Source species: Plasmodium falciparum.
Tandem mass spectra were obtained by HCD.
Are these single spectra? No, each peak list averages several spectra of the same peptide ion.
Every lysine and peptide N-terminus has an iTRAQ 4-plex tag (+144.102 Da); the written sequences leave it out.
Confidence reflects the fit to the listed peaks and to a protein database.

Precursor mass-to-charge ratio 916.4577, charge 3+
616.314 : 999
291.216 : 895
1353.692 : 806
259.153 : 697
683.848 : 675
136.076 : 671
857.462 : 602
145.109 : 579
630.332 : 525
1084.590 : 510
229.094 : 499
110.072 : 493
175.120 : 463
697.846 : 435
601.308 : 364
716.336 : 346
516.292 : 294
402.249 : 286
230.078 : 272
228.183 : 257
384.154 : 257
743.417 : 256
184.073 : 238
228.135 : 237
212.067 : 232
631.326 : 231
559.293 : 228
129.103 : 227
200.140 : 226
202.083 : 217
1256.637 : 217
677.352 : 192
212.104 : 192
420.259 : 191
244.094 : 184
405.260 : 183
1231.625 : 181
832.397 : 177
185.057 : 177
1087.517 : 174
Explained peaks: b8^2 at 616.314, y12 at 1353.692, b1 at 259.153, immonium Y at 136.076, y7 at 857.462, tag ion at 145.109, y5 at 630.332, y9 at 1084.590, NN internal at 229.094, y1 at 175.120, b9^2 at 697.846, b4 at 601.308, b5 at 716.336, y4 at 516.292, y3 at 402.249, ND internal at 230.078, PGDN internal at 384.154, y6 at 743.417, IN internal at 228.135, DKEN internal at 631.326, b7^2 at 559.293, IN-CO internal at 200.140, ND-CO internal at 202.083, y11 at 1256.637, y12^2 at 677.352, EN internal at 244.094, b8 at 1231.625, b12^2 at 832.397
Proposed sequence: NINDDKENYPGDNINLNNNIR (prob. 99%)
Calculated monoisotopic mass: 2746.3514 Da
Cleavages seen: 14 of 20
Residues the ladder does not order: I2-D4, K6-E7, G11-D12, N13-I14, N19-I20